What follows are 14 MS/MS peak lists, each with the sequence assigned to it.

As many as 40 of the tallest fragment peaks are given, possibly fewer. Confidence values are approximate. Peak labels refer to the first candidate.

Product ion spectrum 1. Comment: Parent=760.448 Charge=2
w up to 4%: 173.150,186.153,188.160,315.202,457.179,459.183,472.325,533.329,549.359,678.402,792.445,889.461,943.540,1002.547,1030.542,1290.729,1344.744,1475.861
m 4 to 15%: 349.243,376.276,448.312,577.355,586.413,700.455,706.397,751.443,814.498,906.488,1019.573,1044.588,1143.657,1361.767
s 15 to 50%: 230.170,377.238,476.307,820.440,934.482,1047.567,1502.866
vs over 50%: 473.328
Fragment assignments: y2 = 473.328, b6 = 934.482, cleaved tag = 230.170, b1 = 377.238, b7 = 1047.567, b2 = 476.307, b5 = 820.440, b4 = 706.397, a1 = 349.243, a6 = 906.488, b3 = 577.355, a7 = 1019.573, y1 = 376.276, y7 = 1044.588, a2 = 448.312, y3 = 586.413, y5 = 814.498, y8 = 1143.657, prec-H2O 2+ = 751.443, y4 = 700.455, a4 = 678.402, y6 = 943.540, b7-NH3 = 1030.542, internal TENN = 459.183, a5 = 792.445, a3 = 549.359
Call: (tmt)-FVTENNIPK(tmt)
Confidence: 0.99

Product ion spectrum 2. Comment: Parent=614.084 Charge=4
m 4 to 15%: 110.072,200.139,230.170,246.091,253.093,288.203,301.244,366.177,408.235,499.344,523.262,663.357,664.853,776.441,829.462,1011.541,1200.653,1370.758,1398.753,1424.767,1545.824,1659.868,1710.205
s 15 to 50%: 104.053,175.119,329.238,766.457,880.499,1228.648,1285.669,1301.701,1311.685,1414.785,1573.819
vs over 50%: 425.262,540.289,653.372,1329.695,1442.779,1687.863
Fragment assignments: b11 = 1329.695, b14 = 1687.863, y3 = 425.262, b12 = 1442.779, y5 = 653.372, y4 = 540.289, b10 = 1228.648, b13 = 1573.819, b11-H2O = 1311.685, immonium M = 104.053, a12 = 1414.785, y7 = 880.499, y1 = 175.119, a11 = 1301.701, y6 = 766.457, b1 = 329.238, cleaved tag = 230.170, y8 = 1011.541, immonium H = 110.072, a14 = 1659.868, a10 = 1200.653, internal IDH = 366.177, b12-H2O = 1424.767, b3 = 499.344, internal DH = 253.093, a13 = 1545.824, y2 = 288.203, internal MN = 246.091, b7 = 829.462, a1 = 301.244, y3-NH3 = 408.235, y4-NH3 = 523.262
Call: (tmt)-VVAGGTDRNETIMNIIDHIR
Confidence: 0.99

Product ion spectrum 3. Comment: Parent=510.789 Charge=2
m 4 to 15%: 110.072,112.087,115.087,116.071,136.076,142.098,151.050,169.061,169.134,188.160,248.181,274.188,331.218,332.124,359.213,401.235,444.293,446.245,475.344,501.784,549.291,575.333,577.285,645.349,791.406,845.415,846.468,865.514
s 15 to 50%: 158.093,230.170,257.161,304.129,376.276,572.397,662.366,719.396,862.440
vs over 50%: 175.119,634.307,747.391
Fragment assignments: b4 = 634.307, y1 = 175.119, b5 = 747.391, cleaved tag = 230.170, a5 = 719.396, y6 = 662.366, y2-NH3 = 257.161, y1-NH3 = 158.093, b1 = 359.213, b3 = 577.285, b6 = 846.468, b2 = 446.245, a1 = 331.218, immonium R-NH3 = 112.087, y4 = 444.293, prec-H2O 2+ = 501.784, y5 = 575.333, y2 = 274.188, a3 = 549.291
Call: (tmt)-ESMGIVR
Confidence: 0.99

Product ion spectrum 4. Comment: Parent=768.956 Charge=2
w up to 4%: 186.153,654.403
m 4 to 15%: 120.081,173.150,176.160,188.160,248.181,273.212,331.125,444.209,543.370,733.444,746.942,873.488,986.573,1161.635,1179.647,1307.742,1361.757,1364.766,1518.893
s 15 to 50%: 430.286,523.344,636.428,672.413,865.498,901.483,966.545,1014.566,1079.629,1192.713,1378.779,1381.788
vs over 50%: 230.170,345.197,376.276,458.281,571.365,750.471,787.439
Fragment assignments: b1 = 345.197, cleaved tag = 230.170, b2 = 458.281, b5 = 787.439, y4 = 750.471, y1 = 376.276, b3 = 571.365, b6 = 901.483, y2 = 523.344, y6 = 966.545, a2 = 430.286, b7 = 1014.566, y7 = 1079.629, y5 = 865.498, y3 = 636.428, y8 = 1192.713, b4 = 672.413, b8 = 1161.635, a3 = 543.370, a7 = 986.573, a6 = 873.488, y4-NH3 = 733.444, internal ITDN = 444.209, immonium F = 120.081, internal TDN = 331.125, b4-H2O = 654.403
Call: (tmt)-DIITDNLFK(tmt)
Confidence: 0.99

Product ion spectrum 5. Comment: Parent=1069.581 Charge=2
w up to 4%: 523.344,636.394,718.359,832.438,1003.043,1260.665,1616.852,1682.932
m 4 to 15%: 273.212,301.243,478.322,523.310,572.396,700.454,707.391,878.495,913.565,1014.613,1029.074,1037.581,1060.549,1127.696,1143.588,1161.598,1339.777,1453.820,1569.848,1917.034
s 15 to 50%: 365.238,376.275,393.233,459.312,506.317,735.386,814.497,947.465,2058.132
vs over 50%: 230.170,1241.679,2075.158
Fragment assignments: cleaved tag = 230.170, b1 = 393.233, b4 = 735.386, b6 = 947.465, y1 = 376.275, y2-CH4SO = 459.312, b2 = 506.317, a1 = 365.238, y5-CH4SO = 814.497, prec-CH4SO 2+ = 1037.581, y10-CH4SO = 1339.777, y7-CH4SO = 1014.613, y3-CH4SO = 572.396, b7 = 1060.549, y8-CH4SO = 1127.696, a2 = 478.322, y6-CH4SO = 913.565, y11-CH4SO = 1453.820, b8 = 1161.598, y4-CH4SO = 700.454, a4 = 707.391, y2 = 523.310, b8-H2O = 1143.588, y5 = 878.495, b4-NH3 = 718.359, b9 = 1260.665, y3 = 636.394, b5 = 832.438
Call: (tmt)-YIDNPDITVNQLM(ox)K(tmt)
Confidence: 0.99

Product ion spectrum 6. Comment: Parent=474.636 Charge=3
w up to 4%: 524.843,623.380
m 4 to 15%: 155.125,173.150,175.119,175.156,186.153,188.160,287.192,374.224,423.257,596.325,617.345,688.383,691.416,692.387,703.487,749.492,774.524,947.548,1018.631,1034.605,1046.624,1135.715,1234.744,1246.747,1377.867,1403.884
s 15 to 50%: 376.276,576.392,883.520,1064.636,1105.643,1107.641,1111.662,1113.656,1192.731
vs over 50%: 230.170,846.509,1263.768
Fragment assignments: b4 = 846.509, cleaved tag = 230.170, y3 = 576.392, y1 = 376.276, b6 = 1046.624, a6 = 1018.631, b5 = 947.548, y4 = 691.416, b1 = 287.192, y6 = 1135.715, b2 = 374.224, a3 = 703.487, y5 2+ = 524.843
Call: (tmt)-GSK(tmt)DTVK(tmt)
Confidence: 0.99

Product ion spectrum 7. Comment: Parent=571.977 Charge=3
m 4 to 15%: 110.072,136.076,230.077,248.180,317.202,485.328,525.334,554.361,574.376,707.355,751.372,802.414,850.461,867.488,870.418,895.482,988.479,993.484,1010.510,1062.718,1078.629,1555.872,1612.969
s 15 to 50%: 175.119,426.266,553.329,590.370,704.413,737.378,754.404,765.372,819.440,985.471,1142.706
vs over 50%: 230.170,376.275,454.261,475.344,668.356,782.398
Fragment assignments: b4 = 668.356, b5 = 782.398, b2 = 454.261, y1 = 376.275, cleaved tag = 230.170, y2 = 475.344, y5 = 819.440, y4 = 704.413, a2 = 426.266, b3 = 553.329, b5-NH3 = 765.372, a5 = 754.404, y3 = 590.370, b7 = 1010.510, internal DN = 230.077, b6 = 895.482, y5-NH3 = 802.414, b1 = 317.202, a6 = 867.488, a3 = 525.334, immonium H = 110.072, b7-NH3 = 993.484
Call: (tmt)-SHVDNIDNDVK(tmt)
Confidence: 0.99

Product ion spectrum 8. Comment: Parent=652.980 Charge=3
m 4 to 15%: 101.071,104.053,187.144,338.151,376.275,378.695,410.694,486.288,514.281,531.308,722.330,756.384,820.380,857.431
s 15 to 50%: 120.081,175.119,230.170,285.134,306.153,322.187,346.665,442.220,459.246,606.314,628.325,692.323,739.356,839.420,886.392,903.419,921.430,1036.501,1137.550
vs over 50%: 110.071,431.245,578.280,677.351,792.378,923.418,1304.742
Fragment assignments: y5 = 677.351, y7 = 923.418, b3 = 578.280, y6 = 792.378, immonium H = 110.071, b2 = 431.245, y8 = 1036.501, b4-CH4SO = 628.325, cleaved tag = 230.170, y1 = 175.119, b6-H2O = 903.419, b4 = 692.323, y9 = 1137.550, y3 = 459.246, b6 = 921.430, y4 = 606.314, y3-NH3 = 442.220, y2 = 322.187, internal FH = 285.134, immonium F = 120.081, b3-CH4SO = 514.281, immonium Q = 101.071, b5-CH4SO = 756.384, b5 = 820.380, immonium M = 104.053, b6-CH4SO = 857.431
Call: (tmt)-SNM(ox)NQTIMDAFHFR
Confidence: 0.99

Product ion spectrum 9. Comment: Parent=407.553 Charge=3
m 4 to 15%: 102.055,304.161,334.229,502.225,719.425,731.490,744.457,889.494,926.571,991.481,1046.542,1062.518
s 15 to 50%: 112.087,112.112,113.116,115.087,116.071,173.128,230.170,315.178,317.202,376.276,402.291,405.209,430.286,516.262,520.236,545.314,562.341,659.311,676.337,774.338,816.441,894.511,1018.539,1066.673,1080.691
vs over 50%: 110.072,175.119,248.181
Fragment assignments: y1 = 175.119, y3 = 405.209, b3 = 545.314, y5 = 676.337, cleaved tag = 230.170, y4 = 520.236, b1 = 317.202, immonium R-NH3 = 112.087, b2 = 430.286, y6-NH3 = 774.338, y5-NH3 = 659.311, b5 = 816.441, a2 = 402.291, y2 = 304.161, immonium E = 102.055, y4-H2O = 502.225
Call: (tmt)-SIDRDTER
Confidence: 0.99

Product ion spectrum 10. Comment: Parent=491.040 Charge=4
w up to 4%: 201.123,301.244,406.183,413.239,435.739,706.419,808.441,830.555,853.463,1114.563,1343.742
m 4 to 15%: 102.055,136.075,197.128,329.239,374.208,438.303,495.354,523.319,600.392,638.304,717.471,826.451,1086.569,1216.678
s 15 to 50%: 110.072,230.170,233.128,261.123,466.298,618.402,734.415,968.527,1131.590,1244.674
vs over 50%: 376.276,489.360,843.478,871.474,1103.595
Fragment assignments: b6 = 871.474, a8 = 1103.595, y1 = 376.276, a6 = 843.478, y2 = 489.360, b8 = 1131.590, y3 = 618.402, b5 = 734.415, immonium H = 110.072, internal PY-CO = 233.128, b7 = 968.527, b9 = 1244.674, cleaved tag = 230.170, b2 = 466.298, internal PY = 261.123, y3-H2O = 600.392, a9 = 1216.678, immonium E = 102.055, y4 = 717.471, b1 = 329.239, b3 = 523.319, internal PYL = 374.208, a2 = 438.303, immonium Y = 136.075, b8-NH3 = 1114.563, b6-H2O = 853.463, a5 = 706.419, a1 = 301.244, y12-NH3 2+ = 808.441, b10 = 1343.742, y5 = 830.555, internal HGPN = 406.183
Call: (tmt)-VHGPNHPYLVELK(tmt)
Confidence: 0.99

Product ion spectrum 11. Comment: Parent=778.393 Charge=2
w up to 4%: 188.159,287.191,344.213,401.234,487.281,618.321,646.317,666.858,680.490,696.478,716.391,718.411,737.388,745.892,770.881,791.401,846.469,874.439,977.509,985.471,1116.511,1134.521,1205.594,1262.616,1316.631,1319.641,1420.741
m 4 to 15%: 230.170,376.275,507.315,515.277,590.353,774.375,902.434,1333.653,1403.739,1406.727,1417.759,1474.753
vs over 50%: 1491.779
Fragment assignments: cleaved tag = 230.170, y1 = 376.275, b6 = 774.375, b7 = 902.434, y3-CH4SO = 590.353, b4 = 515.277, y2 = 507.315, b5 = 646.317, b8-CH4SO = 985.471, y4-CH4SO = 718.411, a7 = 874.439, b9-CH4SO = 1116.511, a4 = 487.281, y5-CH4SO = 846.469, a5 = 618.321, b1 = 287.191, y6-CH4SO = 977.509, y9-CH4SO = 1205.594, b2 = 344.213, b3 = 401.234
Call: (tmt)-GGGNMQQM(ox)MK(tmt)
Confidence: 0.90

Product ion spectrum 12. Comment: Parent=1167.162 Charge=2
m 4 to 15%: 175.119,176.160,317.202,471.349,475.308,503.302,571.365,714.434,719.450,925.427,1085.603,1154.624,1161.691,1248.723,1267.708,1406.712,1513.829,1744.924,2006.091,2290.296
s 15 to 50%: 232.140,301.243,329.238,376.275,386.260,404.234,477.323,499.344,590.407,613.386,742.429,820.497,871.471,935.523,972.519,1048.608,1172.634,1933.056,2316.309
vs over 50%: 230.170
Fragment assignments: cleaved tag = 230.170, y2 = 477.323, y5 = 820.497, y1 = 376.275, b1 = 329.238, y3 = 590.407, b2 = 386.260, b6 = 871.471, b7 = 972.519, a1 = 301.243, b5 = 742.429, y7 = 1048.608, b3 = 499.344, b9 = 1172.634, y6 = 935.523, b4 = 613.386, b8 = 1085.603, y9 = 1248.723, b9-H2O = 1154.624, a3 = 471.349, b12 = 1513.829, b10-H2O = 1267.708, y4 = 719.450, a5 = 714.434, y8 = 1161.691
Call: (tmt)-VGLNEETLSILDTEITK(tmt)
Confidence: 0.99

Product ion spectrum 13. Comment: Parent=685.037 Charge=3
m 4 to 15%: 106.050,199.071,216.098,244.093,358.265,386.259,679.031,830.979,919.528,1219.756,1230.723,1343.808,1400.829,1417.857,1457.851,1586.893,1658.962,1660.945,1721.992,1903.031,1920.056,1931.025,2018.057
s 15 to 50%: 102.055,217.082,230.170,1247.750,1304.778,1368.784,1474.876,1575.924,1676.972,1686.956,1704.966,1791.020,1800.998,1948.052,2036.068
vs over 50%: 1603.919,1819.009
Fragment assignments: b12 = 1819.009, b10 = 1603.919, a10 = 1575.924, a11 = 1676.972, b11 = 1704.966, b11-H2O = 1686.956, immonium E = 102.055, y2-H2O = 217.082, a12 = 1791.020, b13 = 1948.052, b12-H2O = 1800.998, b9 = 1474.876, b6 = 1247.750, cleaved tag = 230.170, a13 = 1920.056, b13-NH3 = 1931.025, y1 = 106.050, b10-NH3 = 1586.893, b6-NH3 = 1230.723, internal TN = 216.098, b9-NH3 = 1457.851, a6 = 1219.756, internal NE = 244.093, b8-NH3 = 1400.829, prec-H2O 3+ = 679.031, b7-NH3 = 1343.808, b8 = 1417.857
Call: (tmt)-FVK(tmt)REELGGETNES
Confidence: 0.99

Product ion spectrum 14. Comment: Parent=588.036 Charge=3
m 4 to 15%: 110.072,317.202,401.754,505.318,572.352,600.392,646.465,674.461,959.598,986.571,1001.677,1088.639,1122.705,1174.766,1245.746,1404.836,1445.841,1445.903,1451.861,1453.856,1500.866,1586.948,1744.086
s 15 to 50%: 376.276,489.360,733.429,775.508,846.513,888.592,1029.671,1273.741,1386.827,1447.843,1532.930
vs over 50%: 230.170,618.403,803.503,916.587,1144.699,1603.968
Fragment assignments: b6 = 1144.699, b3 = 803.503, cleaved tag = 230.170, y3 = 618.403, b4 = 916.587, b7 = 1273.741, y1 = 376.276, y4 = 733.429, y5 = 846.513, y2 = 489.360, b5 = 1029.671, a4 = 888.592, a3 = 775.508, b8 = 1386.827, y6 = 959.598, a5 = 1001.677, a7 = 1245.746, y3-H2O = 600.392, a2 = 646.465, b2 = 674.461, y8 = 1445.903, y7 = 1088.639, b1 = 317.202
Call: (tmt)-SK(tmt)EIIDELK(tmt)
Confidence: 0.99

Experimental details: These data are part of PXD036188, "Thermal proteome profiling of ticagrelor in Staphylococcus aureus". Sampled organism(s): Staphylococcus aureus. Two-dimensional thermal proteome profiling (temperature and ticagrelor concentration) was used to find proteins whose stability or abundance changes when Staphylococcus aureus lysate or live cells are exposed to the antiplatelet drug ticagrelor. This was part of a study of drug combinations in Gram-positive bacteria, where ticagrelor synergised with cationic antibiotics. The digesting enzyme was trypsin. Measured on Q Exactive.